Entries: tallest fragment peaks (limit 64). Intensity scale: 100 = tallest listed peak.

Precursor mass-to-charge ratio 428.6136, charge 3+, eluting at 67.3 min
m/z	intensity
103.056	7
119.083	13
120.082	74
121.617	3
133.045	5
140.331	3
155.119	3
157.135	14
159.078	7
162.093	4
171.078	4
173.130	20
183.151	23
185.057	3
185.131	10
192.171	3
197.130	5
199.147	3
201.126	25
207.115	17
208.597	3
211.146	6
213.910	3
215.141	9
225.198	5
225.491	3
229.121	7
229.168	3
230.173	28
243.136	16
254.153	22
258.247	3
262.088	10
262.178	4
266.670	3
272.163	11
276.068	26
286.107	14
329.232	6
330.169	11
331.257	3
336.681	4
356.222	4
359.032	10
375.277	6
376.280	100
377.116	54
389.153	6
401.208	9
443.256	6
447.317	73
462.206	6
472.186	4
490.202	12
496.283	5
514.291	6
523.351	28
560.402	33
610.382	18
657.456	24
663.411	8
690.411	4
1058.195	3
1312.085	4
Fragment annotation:
y1 +K[TMT6plex]: 376.280
y2 +A: 447.317
y3 +L: 560.402
y4 +P: 657.456
y4++: 329.232
b2 +IA: 185.131
b3 +S: 272.163
b5 +LE: 514.291
b3-H2O: 254.153
b5-H2O: 496.283
a2: 157.135
int SLE: 330.169
int LEI: 356.222
int ASLE: 401.208
int SLEI: 443.256
intact tag: 230.173
Hits:
#1 IASLEIPLAK[TMT6plex] (prob. 0.99)
PTMs: a TMT 6/10/11-plex tag on K10
Elemental formula: C57[13C]4H107N12[15N]O16
Calculated monoisotopic mass: 1282.8063 Da
Mass error: +9.8 ppm
Order not shown by the fragments: I1-A2, L4-E5

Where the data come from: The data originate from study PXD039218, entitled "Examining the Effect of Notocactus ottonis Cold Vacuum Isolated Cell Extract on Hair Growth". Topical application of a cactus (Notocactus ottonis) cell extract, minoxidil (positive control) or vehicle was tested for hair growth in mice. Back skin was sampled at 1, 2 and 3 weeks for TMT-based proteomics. Conditions of this sample: organism: Mus musculus; material: skin; treatment: vehicle (propylene glycol, ethanol, water); time: 1 week; fraction: 4. Proteins were proteolysed with trypsin. MS instrument: Q Exactive | fragmentation: HCD.